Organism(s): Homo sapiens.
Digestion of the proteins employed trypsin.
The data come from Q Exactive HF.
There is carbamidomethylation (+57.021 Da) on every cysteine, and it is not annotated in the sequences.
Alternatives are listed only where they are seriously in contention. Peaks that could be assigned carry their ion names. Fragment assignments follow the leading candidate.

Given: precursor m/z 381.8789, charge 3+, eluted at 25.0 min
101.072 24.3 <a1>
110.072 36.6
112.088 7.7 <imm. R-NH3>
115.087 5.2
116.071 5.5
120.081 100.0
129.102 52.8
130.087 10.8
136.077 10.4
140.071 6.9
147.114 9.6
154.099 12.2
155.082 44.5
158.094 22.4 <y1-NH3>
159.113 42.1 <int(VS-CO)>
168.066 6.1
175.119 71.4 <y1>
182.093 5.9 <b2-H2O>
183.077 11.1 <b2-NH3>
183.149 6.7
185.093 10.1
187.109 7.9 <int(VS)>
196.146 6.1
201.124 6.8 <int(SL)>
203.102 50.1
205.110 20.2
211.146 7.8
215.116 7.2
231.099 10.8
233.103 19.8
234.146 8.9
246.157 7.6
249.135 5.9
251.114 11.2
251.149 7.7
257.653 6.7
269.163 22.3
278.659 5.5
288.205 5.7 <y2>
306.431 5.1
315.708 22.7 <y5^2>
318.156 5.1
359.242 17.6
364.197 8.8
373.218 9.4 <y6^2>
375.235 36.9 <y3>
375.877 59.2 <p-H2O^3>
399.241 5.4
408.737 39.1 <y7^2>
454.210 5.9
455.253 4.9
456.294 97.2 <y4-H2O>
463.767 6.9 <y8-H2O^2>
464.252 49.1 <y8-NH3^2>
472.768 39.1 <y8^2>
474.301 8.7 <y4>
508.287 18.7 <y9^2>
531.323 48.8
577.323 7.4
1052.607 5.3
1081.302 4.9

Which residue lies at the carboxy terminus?
R, arginine.

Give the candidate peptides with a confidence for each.
QAQADRVSLR 99%

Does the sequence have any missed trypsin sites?
Yes: after R6 (1 in all).

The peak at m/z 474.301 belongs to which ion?
m/z 474.301 is due to y4, that is, the last 4 residues (VSLR), charge 1+.